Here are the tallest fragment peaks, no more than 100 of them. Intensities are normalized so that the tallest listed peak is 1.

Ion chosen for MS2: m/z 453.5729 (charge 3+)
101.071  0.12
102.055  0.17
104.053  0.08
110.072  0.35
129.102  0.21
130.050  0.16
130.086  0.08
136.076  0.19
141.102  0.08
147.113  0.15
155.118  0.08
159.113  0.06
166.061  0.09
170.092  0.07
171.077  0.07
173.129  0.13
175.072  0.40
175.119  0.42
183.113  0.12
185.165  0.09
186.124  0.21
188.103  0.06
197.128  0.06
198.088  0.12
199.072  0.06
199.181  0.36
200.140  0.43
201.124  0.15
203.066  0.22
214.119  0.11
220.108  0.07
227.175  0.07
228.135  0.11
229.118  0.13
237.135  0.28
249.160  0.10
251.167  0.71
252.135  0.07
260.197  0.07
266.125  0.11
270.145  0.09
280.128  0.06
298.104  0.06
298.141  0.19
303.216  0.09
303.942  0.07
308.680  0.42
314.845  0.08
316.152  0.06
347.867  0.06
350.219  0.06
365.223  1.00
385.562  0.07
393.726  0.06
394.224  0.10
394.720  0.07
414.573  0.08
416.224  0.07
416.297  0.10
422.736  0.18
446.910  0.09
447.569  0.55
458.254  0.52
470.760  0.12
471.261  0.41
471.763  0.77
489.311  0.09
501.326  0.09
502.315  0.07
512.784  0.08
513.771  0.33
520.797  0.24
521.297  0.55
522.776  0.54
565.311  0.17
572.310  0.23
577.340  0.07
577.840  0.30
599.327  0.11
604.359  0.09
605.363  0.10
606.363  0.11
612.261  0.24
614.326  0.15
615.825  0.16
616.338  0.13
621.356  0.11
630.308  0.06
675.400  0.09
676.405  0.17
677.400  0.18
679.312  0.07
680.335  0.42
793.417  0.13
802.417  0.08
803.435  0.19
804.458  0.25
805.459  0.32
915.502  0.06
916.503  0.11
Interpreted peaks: y1 at 175.119; y4 at 501.326; y4 2+ at 251.167; y5 2+ at 308.680; y6 2+ at 365.223; y7 2+ at 422.736; y8 at 915.502; y8 2+ at 458.254; y9 2+ at 522.776; y10 2+ at 572.310; y11 2+ at 615.825; y5-NH3 at 599.327; y9-H2O 2+ at 513.771; b2-H2O at 198.088; b2-NH3 at 199.072; b3-NH3 at 298.141; b6-H2O at 612.261; a1 at 101.071; a2 at 188.103; p-H2O 3+ at 447.569; int SVE at 316.152; imm. E at 102.055
Interpretation: QSVEADIN[+0.9840]GLRR
Chance of being right: 99%
Mods: deamidation on N8; Formula: C55H95N19O21; Calculated mass: 1357.6950 Da; Mass error: +1.4 ppm; Share of listed intensity explained: 35%; Bond coverage: 9 of 11; Residues the ladder does not order: G9-R11

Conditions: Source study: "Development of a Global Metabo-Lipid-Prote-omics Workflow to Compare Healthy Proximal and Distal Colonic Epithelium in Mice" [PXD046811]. Sample from Mus musculus. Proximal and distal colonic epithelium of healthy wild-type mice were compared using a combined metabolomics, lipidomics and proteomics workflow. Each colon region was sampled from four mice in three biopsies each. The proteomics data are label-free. Recorded for this sample: genotype: wild type; health: healthy. For digestion, trypsin was used. Instrument: Q Exactive HF-X; fragmentation: HCD.